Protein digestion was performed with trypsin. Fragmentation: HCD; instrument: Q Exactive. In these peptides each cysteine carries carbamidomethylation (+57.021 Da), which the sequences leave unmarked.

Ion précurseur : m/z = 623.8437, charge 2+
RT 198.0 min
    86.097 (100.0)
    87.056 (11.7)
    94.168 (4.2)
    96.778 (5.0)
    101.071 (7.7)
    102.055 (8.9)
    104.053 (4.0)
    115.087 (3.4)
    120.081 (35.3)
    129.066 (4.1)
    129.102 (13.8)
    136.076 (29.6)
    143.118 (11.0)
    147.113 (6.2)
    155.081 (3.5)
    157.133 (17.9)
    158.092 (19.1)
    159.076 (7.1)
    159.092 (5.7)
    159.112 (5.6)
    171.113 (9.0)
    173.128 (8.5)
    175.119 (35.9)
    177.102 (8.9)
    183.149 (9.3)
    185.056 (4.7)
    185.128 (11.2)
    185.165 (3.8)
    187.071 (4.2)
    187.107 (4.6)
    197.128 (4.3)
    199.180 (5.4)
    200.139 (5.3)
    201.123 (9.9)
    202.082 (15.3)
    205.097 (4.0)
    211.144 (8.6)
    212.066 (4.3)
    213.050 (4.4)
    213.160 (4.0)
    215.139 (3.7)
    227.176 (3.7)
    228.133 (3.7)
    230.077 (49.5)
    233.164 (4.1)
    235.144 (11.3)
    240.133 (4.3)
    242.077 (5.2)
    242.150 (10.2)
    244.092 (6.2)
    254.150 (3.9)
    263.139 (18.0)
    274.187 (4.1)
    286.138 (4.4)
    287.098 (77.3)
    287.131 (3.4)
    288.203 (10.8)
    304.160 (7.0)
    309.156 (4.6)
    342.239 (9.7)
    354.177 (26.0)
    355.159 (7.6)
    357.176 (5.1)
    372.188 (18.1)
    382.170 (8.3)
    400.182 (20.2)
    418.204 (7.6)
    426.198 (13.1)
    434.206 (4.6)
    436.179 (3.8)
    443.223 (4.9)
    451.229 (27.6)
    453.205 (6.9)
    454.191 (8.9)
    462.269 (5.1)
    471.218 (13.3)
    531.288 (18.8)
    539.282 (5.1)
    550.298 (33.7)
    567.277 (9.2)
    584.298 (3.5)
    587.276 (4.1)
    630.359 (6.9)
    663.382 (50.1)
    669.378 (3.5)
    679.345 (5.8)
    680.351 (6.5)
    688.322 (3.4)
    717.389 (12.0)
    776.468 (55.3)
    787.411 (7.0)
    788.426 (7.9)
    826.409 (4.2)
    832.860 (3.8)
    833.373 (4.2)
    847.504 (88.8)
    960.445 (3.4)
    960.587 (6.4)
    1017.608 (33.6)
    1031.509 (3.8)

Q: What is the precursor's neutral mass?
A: Neutral mass = 2 × (m/z − 1.00728) = 1245.673 Da.

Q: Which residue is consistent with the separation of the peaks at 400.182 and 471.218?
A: Subtraction gives 71.036, which matches the residue mass of alanine (A) (71.037).

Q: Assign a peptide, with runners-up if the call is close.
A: GDNLALLVFER (very strong)

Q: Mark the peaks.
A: 175.119 is y1+, 304.160 is y2+, 451.229 is y3+, 550.298 is y4+, 663.382 is y5+, 776.468 is y6+, 847.504 is y7+, 960.587 is y8+, 287.098 is b3+, 400.182 is b4+, 471.218 is b5+, 584.298 is b6+, 158.092 is y1-NH3+, 434.206 is y3-NH3+, 382.170 is b4-H2O+, 453.205 is b5-H2O+, 454.191 is b5-NH3+, 567.277 is b6-NH3+, 372.188 is a4+, 443.223 is a5+, 157.133 is LA-CO internal, 185.128 is LA internal, 185.165 is LV-CO internal, 199.180 is LL-CO internal, 200.139 is NL-CO internal, 202.082 is DN-CO internal, 213.160 is LV internal, 227.176 is LL internal, 228.133 is NL internal, 230.077 is DN internal, 86.097 is imm L/I, 87.056 is imm N, 102.055 is imm E, 120.081 is imm F

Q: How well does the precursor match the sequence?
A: Using the theoretical m/z of 623.8431, one obtains an error of +0.9 ppm.

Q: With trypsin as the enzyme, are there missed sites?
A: Zero missed sites.